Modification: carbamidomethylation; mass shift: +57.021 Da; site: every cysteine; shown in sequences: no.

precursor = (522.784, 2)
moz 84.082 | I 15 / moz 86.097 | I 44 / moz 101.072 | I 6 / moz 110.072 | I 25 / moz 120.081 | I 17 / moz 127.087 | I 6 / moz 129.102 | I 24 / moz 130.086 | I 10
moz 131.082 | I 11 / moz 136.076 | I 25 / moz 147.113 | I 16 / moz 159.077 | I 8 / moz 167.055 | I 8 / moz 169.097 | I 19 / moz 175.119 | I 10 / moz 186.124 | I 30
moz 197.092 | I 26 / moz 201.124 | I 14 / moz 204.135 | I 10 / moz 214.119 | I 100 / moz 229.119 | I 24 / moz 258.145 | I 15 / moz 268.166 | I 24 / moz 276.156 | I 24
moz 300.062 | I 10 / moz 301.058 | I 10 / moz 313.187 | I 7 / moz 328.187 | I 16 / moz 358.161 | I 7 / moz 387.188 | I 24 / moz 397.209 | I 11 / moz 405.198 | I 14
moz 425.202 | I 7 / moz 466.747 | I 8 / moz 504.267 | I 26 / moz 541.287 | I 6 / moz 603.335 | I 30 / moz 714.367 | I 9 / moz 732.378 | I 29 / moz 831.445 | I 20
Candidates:
1) VNVEVVEEK - 0.99
Mods: none
Formula: C45H77N11O17
Calculated mass: 1043.5499 Da
Intensity explained: 65%
Bonds covered: 7 of 8
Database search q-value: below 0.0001
Precursor neutral mass: 1043.553 Da
Labelled peaks: y1 (147.113), y2 (276.156), y3 (405.198), y4 (504.267), y5 (603.335), y6 (732.378), y7 (831.445), b2 (214.119), b3 (313.187), y1-H2O (129.102), y1-NH3 (130.086), y2-H2O (258.145), y3-H2O (387.188), y6-H2O (714.367), b2-NH3 (197.092), b4-NH3 (425.202), a2 (186.124), int(VE-CO) (201.124), int(VE) (229.119), int(VEV) (328.187), int(VEE) (358.161), imm(K-NH3) (84.082)

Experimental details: The sample was prepared from Dicentrarchus labrax. The sample: material: liver; time: 85 days of feeding. Protein digestion was performed with trypsin. These spectra were measured on Q Exactive.